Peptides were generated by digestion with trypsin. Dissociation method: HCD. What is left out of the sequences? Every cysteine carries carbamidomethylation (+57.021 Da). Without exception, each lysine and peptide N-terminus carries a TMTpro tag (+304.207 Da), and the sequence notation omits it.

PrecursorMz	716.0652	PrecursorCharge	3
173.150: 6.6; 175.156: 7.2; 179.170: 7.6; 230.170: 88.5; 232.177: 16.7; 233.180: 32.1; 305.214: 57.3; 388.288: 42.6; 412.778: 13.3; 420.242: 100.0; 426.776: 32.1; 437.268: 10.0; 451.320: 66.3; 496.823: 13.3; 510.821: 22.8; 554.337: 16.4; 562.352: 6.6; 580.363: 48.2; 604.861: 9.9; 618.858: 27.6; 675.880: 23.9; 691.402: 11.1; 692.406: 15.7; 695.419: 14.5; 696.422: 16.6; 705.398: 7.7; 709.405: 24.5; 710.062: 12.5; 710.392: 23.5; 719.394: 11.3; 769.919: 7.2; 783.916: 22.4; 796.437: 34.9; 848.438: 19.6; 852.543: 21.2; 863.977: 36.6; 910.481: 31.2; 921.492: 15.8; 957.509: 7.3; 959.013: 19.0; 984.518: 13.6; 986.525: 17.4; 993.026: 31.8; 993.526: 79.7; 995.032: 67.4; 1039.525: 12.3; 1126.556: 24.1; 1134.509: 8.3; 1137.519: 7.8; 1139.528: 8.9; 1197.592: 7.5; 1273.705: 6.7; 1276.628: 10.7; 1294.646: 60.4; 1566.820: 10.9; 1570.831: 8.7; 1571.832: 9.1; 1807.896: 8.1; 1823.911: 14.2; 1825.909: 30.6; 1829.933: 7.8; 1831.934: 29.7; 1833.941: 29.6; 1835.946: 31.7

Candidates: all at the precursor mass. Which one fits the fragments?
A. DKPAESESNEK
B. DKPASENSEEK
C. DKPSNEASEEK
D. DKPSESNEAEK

B; DKPASENSEEK.

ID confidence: secure, 99%
Ion assignments: whole tag = 305.214 | b1 = 420.242 | b2++ = 426.776 | y1 = 451.320 | b4++ = 510.821 | b5++ = 554.337 | y2-H2O = 562.352 | y2 = 580.363 | b6++ = 618.858 | b7++ = 675.880 | y3 = 709.405 | p-H2O+++ = 710.062 | p-NH3+++ = 710.392 | b8++ = 719.394 | b9++ = 783.916 | y4 = 796.437 | b10++ = 848.438 | b2 = 852.543 | y10++ = 863.977 | y5 = 910.481 | y6 = 1039.525 | y7 = 1126.556 | y8 = 1197.592 | y9-H2O = 1276.628 | y9 = 1294.646 | b9 = 1566.820